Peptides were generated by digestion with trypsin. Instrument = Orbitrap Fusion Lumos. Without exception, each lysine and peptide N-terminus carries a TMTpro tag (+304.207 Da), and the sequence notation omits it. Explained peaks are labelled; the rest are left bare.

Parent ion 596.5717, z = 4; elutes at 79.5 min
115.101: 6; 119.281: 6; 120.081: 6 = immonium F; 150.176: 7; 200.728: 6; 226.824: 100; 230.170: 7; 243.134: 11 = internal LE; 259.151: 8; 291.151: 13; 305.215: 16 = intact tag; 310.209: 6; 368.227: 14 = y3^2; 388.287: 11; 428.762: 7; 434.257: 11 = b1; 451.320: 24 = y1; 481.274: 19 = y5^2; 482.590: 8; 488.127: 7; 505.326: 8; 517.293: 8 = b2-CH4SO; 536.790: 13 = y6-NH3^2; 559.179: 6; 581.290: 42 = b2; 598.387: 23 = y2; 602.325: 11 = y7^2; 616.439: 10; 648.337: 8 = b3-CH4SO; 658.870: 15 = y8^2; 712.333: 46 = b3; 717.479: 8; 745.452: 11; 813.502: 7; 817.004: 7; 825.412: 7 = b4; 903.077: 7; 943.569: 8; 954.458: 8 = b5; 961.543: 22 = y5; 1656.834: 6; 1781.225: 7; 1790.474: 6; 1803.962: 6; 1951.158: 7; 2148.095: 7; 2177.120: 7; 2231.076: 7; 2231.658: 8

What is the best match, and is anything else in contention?
1. EM[+15.9949]MLELINQPEHFK, probability 99%

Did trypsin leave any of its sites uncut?
No.